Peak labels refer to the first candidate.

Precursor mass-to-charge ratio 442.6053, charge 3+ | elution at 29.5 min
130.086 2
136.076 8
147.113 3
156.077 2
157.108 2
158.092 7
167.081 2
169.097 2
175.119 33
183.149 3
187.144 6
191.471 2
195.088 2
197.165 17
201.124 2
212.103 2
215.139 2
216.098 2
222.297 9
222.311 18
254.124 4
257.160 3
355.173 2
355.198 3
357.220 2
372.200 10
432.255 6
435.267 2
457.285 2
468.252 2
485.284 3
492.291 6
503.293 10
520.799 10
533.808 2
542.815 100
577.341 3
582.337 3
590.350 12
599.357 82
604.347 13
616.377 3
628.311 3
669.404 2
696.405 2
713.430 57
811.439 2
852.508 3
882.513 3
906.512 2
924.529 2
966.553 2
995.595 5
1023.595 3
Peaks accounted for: 157.108 = y1-H2O, 158.092 = y1-NH3, 175.119 = y1, 187.144 = internal IT-CO, 201.124 = internal TV, 215.139 = internal IT, 216.098 = internal TN, 257.160 = y2-NH3, 357.220 = y7++, 372.200 = internal TNR, 432.255 = y4, 435.267 = y8++, 485.284 = y5-H2O, 492.291 = y9++, 503.293 = y5, 533.808 = y10-H2O++, 542.815 = y10++, 590.350 = y11-H2O++, 599.357 = y11++, 616.377 = y6, 696.405 = y7-NH3, 713.430 = y7, 852.508 = y8-NH3, 966.553 = y9-NH3
Peptide call: KITNRPLAGTVR (99%)
Mods: none
Calculated mass: 1324.7939 Da
Precursor error: +0.1 ppm
Bonds covered: 9 of 11
Source protein: anthranilate synthase (KK1_008417, A0A151TQB5)
Protein's organism: Cajanus cajan
Order not shown by the fragments: G9-V11

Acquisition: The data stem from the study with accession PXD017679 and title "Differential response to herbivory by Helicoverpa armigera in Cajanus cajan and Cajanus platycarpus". Biological source: Cajanus cajan. Experimental condition: material: leaf. The protease used was trypsin. Instrument | Q Exactive HF.